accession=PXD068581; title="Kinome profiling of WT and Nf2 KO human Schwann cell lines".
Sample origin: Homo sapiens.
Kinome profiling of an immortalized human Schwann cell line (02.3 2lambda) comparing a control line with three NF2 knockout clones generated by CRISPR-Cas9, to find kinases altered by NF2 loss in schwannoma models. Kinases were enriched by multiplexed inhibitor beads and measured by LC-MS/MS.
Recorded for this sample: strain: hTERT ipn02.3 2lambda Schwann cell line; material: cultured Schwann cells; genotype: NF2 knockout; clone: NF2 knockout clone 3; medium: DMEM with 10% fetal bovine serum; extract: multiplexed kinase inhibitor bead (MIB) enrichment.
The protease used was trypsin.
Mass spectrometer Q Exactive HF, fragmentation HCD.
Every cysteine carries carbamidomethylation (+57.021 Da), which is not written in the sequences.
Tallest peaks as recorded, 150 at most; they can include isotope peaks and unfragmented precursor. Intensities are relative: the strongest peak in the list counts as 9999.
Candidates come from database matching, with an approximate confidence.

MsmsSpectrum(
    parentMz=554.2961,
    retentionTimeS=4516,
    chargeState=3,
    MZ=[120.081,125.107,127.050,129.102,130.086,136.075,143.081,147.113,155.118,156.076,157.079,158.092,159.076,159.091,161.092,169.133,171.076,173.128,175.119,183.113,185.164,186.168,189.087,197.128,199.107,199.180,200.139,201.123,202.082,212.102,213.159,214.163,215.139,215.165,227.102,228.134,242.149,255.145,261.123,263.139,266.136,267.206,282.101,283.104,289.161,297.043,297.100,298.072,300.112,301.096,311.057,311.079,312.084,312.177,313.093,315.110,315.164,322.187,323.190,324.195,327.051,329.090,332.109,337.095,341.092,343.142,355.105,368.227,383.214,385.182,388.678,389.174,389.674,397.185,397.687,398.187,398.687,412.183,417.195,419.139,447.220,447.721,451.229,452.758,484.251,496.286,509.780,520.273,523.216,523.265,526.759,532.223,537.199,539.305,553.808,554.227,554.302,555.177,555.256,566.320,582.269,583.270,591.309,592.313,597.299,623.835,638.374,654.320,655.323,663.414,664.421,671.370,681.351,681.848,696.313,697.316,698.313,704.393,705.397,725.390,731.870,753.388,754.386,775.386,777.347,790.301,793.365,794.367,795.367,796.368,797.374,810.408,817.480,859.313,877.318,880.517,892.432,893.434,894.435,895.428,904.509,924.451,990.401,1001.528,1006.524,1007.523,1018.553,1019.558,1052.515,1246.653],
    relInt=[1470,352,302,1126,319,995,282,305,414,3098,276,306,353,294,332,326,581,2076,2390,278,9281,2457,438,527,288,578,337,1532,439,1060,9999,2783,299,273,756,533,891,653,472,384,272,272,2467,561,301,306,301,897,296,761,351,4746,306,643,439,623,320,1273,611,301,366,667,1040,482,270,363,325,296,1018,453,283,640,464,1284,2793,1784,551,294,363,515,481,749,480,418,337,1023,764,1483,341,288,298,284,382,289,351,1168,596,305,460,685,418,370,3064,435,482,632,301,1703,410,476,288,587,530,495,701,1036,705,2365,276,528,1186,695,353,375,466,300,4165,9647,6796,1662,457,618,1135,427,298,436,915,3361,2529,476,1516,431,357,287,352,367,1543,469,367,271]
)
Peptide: RPLDDGVGNQLGALVH
Confidence in the match: 0.90
Elemental formula: C71H117N23O23; Share of listed intensity explained: 9%; Bonds covered: 10 of 15; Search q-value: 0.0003; Organism: Homo sapiens; Neutral mass: 1659.866 Da
Annotation:
  156.076 y1
  157.079 y1 isotope
  175.119 b3-H2O++
  255.145 y2
  368.227 y3
  496.286 y5
  526.759 b10++
  597.299 b5
  654.320 b6
  655.323 b6 isotope
  725.390 a7
  753.388 b7
  754.386 b7 isotope
  810.408 b8
  924.451 b9
  1052.515 b10